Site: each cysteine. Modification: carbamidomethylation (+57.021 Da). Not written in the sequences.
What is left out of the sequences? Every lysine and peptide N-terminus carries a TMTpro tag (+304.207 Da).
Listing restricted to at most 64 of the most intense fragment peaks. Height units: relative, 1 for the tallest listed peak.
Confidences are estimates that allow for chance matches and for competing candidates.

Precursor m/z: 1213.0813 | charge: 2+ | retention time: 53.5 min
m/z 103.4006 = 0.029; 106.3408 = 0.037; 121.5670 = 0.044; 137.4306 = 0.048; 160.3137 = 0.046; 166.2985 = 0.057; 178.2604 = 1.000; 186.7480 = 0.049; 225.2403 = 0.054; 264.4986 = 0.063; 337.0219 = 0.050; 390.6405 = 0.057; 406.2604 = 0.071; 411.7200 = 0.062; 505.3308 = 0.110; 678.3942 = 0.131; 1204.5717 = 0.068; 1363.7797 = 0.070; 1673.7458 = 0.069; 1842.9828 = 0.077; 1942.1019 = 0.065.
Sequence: TVVSCEGYESSEDQYVLR (60%)
Precursor neutral mass: 2424.148 Da
Explained peaks:
406.2604,b1
505.3308,b2
678.3942,y5
1204.5717,p-NH3++

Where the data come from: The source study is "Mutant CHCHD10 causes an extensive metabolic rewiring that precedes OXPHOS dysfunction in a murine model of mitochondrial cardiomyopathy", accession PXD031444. The origin of the sample is Mus musculus. Sample conditions: material: heart. The digest was prepared with trypsin. Note that the data were acquired on Orbitrap Fusion Lumos with HCD fragmentation.